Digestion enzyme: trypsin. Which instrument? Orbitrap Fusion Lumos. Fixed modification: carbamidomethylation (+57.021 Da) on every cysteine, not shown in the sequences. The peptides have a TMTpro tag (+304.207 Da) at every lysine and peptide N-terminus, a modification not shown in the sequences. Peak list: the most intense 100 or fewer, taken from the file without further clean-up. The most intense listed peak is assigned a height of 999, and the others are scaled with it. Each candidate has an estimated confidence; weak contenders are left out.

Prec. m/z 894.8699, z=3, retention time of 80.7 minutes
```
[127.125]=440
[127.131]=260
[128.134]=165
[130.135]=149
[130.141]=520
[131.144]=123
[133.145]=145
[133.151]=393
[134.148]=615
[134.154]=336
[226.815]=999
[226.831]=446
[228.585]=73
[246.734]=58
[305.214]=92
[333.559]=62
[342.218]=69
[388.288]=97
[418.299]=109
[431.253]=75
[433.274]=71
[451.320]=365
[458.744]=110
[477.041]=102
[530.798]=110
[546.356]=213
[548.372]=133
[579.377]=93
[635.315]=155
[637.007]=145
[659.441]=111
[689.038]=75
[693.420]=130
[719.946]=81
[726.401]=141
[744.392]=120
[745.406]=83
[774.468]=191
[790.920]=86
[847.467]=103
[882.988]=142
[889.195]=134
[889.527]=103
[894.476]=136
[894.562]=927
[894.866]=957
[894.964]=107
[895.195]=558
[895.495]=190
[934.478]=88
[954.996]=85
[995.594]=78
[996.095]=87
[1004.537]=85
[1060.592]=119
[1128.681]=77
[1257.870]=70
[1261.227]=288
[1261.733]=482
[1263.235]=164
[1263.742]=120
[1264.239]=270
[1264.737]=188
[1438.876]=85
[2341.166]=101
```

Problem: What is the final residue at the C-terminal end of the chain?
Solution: Lysine, K.

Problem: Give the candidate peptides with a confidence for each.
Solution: GALIDSQAAIEALKNQK
Conf.: near certain

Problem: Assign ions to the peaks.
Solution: y1 at 451.320, y2 at 579.377, y3 at 693.420, y7 at 1438.876, y7++ at 719.946, b2 at 433.274, b3 at 546.356, b4 at 659.441, b5 at 774.468, b8 at 1060.592, b14++ at 995.594, parent-NH3+++ at 889.195, parent+++ at 894.866, tag ion at 305.214, reporter at 127.125, reporter at 127.131, reporter at 128.134, reporter at 130.135, reporter at 130.141, reporter at 131.144, reporter at 133.145, reporter at 133.151, reporter at 134.148, reporter at 134.154, parent-NH3+++ M+1 at 889.527, parent+++ M+1 at 895.195, b14++ M+1 at 996.095